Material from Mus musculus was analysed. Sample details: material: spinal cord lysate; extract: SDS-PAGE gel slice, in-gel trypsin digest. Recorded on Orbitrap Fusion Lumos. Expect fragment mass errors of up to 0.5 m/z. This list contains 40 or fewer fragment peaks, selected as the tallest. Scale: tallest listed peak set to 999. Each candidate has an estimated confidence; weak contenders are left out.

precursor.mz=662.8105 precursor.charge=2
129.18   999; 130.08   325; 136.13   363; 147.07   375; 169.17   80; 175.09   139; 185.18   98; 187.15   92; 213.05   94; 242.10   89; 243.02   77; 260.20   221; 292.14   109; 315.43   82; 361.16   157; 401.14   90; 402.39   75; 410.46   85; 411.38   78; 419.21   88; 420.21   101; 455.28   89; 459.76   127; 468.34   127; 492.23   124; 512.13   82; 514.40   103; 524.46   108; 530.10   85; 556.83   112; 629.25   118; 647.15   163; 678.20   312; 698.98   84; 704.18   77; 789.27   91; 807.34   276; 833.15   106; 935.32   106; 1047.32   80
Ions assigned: 136.13 imm Y, 147.07 y1, 242.10 y2-H2O, 260.20 y2, 361.16 y3, 468.34 y8²⁺, 492.23 y4, 629.25 b5-H2O, 647.15 b5, 678.20 y6, 704.18 b6, 789.27 y7-H2O, 807.34 y7, 833.15 b7, 935.32 y8, 1047.32 b9-H2O
ID: [Ammonia-loss]-QDYKEGEMTLK - 99%
Molecular formula: C57H89N13O21S
Calculated monoisotopic mass: 1323.6017 Da
Precursor mass error: +3.6 ppm
Intensity explained: 45%
Protein's organism: Mus musculus
Measured neutral mass: 1323.606 Da
Order not fixed by the main ion series: Q1-Y3